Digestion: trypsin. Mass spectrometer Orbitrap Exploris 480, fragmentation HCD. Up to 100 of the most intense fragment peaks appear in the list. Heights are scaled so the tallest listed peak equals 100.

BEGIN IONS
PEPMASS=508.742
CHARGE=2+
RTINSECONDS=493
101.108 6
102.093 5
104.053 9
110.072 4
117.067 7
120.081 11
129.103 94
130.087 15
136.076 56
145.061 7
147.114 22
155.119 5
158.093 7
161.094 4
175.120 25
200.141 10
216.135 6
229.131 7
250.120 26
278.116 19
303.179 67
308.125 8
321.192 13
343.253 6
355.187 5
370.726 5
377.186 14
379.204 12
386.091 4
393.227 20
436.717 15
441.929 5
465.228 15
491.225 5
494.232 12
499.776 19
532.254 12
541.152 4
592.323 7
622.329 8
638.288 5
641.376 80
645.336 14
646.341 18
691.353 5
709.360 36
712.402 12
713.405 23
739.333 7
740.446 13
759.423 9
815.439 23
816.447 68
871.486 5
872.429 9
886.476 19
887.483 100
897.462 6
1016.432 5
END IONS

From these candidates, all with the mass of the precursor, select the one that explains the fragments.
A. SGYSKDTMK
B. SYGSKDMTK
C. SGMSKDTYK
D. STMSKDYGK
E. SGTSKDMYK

A. Matched b and y ions: 13 for A, 9 for B, 6 for C, 2 for D and 5 for E.

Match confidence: 99%
Marked peaks:
imm K	101.108
imm M	104.053
a2	117.067
y1-H2O	129.103
y1-NH3	130.087
imm Y	136.076
b2	145.061
y1	147.114
b3	308.125
y6++	355.187
y3	379.204
y7++	436.717
y8++	465.228
y4	494.232
y5	622.329
b6	638.288
y6-H2O	691.353
y6	709.360
b7	739.333
y7	872.429